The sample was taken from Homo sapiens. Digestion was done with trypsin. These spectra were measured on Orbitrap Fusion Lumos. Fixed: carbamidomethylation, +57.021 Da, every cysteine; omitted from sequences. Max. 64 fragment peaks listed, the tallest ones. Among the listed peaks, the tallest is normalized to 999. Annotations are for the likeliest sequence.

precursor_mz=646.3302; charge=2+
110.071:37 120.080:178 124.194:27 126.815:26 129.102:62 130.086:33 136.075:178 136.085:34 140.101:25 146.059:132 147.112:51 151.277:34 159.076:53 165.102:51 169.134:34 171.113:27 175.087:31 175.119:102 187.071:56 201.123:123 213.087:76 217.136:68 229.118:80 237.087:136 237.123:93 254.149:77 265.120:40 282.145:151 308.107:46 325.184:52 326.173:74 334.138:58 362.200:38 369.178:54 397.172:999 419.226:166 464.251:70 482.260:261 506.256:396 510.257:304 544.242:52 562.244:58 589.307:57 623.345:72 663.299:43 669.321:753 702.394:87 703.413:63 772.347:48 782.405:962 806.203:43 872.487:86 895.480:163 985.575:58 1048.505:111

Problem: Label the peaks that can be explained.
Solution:
m/z 147.112: y1 +K
m/z 362.200: y3 +SQ
m/z 419.226: y4 +G
m/z 506.256: y5 +S
m/z 669.321: y6 +Y
m/z 782.405: y7 +L
m/z 895.480: y8 +I
m/z 282.145: b3 +[Gln->pyro-Glu]-QGI
m/z 397.172: b4 +D
m/z 510.257: b5 +I
m/z 623.345: b6 +L
m/z 129.102: y1-H2O
m/z 130.086: y1-NH3
m/z 265.120: b3-NH3
m/z 254.149: a3
m/z 369.178: a4
m/z 482.260: a5
m/z 171.113: internal GI
m/z 201.123: internal ID-CO
m/z 229.118: internal ID
m/z 136.075: imm(Y)

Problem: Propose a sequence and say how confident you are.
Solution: [Gln->pyro-Glu]-QGIDILYSGSQK
How sure: 0.99
Could also be: -